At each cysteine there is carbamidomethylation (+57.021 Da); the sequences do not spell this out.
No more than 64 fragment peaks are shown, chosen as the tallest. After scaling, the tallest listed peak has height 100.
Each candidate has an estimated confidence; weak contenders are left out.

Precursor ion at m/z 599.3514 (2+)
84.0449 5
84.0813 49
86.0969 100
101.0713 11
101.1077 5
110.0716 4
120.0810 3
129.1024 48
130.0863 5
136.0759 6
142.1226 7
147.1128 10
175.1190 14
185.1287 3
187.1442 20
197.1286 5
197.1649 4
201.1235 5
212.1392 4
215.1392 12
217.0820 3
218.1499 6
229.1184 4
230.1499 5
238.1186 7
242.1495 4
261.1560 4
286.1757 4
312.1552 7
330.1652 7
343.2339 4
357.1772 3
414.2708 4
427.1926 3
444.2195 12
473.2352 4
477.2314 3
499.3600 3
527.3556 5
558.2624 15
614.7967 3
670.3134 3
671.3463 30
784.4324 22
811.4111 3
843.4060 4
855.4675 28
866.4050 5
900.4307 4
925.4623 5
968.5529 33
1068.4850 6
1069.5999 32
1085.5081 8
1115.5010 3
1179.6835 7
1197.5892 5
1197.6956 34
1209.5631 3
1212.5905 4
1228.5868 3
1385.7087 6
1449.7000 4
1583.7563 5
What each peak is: 86.0969 imm(L/I) | 84.0813 imm(K-NH3) | 1197.6956 precursor | 968.5529 y9 | 1069.5999 y10 | 671.3463 y6 | 855.4675 y8 | 784.4324 y7 | 187.1442 int TL-CO | 558.2624 y5 | 175.1190 y1 | 444.2195 y4 | 215.1392 int TL | 197.1286 int TL-H2O | 101.1077 a1 | 230.1499 b2 | 527.3556 b5 | 414.2708 b4 | 212.1392 b2-H2O | 343.2339 b3 | 286.1757 int TLA | 427.1926 y4-NH3 | 185.1287 int LA | 499.3600 a5
Best candidate: KTLAILNPGDR
Estimated probability: 99%
Modified residues: none; Elemental formula: C52H92N16O16; Share of listed intensity explained: 65%; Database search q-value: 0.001; Protein: YNCE-like beta-propeller domain-containing protein (NCAV_0415, A0A2K5APS5); Residues: 225-235; Observed mass: 1196.688 Da; Termini: one end was not made by the enzyme

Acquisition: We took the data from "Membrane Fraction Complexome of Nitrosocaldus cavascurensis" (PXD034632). The sample is from Candidatus Nitrosocaldus cavascurensis. Recorded for this sample: material: cell membrane fraction; medium: freshwater medium with 1 mM ammonium chloride and 1 mM pyruvate; setting: bioreactor batch culture at 68 °C, pH 7.0; extract: n-dodecyl-beta-D-maltoside solubilized membrane proteins, blue-native PAGE gel bands. Proteolysis was carried out with trypsin. Note that the instrument was Q Exactive HF. The peak lists were processed by MaxQuant, which moves fragments of known charge to their 1+ m/z.